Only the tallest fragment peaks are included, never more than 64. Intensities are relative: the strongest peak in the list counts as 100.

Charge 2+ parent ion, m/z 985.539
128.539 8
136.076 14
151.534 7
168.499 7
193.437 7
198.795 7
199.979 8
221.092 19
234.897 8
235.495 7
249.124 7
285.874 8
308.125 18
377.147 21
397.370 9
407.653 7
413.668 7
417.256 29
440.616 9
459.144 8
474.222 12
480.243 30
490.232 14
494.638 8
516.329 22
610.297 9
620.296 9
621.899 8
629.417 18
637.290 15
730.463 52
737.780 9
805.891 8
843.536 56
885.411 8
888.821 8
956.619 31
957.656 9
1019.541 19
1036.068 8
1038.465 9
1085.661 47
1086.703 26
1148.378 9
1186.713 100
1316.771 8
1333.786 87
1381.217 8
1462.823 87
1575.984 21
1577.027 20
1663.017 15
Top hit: YGSSLEFTELLTLVNRK, 0.90
PTMs: none
Calculated monoisotopic mass: 1969.0520 Da
Explained intensity: 65%
Taxon: Homo sapiens
Assignments: 1186.713 -> y10 | 1462.823 -> y12 | 1333.786 -> y11 | 843.536 -> y7 | 730.463 -> y6 | 1085.661 -> y9 | 956.619 -> y8 | 417.256 -> y3 | 516.329 -> y4 | 377.147 -> b4-H2O | 221.092 -> b2 | 629.417 -> y5 | 308.125 -> b3 | 637.290 -> b6 | 136.076 -> immonium Y | 490.232 -> b5-H2O | 1316.771 -> y11-NH3 | 885.411 -> b8 | 249.124 -> int(FT)

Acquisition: Sample origin: Homo sapiens. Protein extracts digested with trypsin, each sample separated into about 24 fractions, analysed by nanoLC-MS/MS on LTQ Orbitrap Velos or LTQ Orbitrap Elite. The proteins had been digested by trypsin. Method used for fragmentation: HCD.